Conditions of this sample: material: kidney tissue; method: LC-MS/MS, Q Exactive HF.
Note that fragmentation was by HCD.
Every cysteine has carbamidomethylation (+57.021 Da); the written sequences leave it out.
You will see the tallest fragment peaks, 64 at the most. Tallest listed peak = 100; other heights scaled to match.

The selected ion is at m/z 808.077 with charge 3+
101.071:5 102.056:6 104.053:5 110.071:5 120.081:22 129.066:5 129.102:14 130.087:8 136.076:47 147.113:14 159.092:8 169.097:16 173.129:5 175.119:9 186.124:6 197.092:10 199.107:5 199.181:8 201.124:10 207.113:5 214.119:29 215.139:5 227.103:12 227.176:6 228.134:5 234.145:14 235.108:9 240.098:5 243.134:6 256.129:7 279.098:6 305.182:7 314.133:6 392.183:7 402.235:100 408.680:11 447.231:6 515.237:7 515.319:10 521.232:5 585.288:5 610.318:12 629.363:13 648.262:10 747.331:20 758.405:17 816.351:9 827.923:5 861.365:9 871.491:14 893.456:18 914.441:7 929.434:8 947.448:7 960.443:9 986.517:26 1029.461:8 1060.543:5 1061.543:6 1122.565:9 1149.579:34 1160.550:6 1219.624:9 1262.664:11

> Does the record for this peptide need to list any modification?
None.

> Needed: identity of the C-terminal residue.
K (lysine).

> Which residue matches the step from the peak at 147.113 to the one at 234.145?
Gap 87.032: serine (S), residue mass 87.032.

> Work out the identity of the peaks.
{"147.113": "y1 +K", "234.145": "y2 +S", "305.182": "y3 +A", "402.235": "y4 +P", "515.319": "y5 +L", "629.363": "y6 +N", "758.405": "y7 +E", "871.491": "y8 +L", "986.517": "y9 +D", "1149.579": "y10 +Y", "1262.664": "y11 +L", "214.119": "b2 +VN", "747.331": "b7", "960.443": "b9 +NV", "1160.550": "b11 +SL", "129.102": "y1-H2O", "130.087": "y1-NH3", "197.092": "b2-NH3", "1029.461": "b10-H2O", "186.124": "a2", "169.097": "int. PA", "173.129": "int. SL-CO", "199.107": "int. PE-CO", "199.181": "int. LL-CO", "201.124": "int. SL", "215.139": "int. LE-CO", "227.103": "int. PE", "227.176": "int. LL", "228.134": "int. NL", "243.134": "int. LE", "256.129": "int. PAS", "279.098": "int. YD", "314.133": "int. PES", "392.183": "int. LYD", "648.262": "int. PESGYN", "102.056": "immonium E", "136.076": "immonium Y"}

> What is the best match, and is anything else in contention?
VNPESGYNVSLLYDLENLPASK [almost certain, 99%]

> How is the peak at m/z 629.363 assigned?
m/z 629.363, ion y6, the last 6 residues (NLPASK), charge 1+.

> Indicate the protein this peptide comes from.
Actin-related protein 2/3 complex subunit 2 (ARPC2, O15144), residues 85 to 106.

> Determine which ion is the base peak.
The signal at m/z 402.235 is annotated y4: the last 4 residues (PASK), charge 1+.

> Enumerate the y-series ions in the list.
y1, y2, y3, y4, y5, y6, y7, y8, y9, y10 and y11.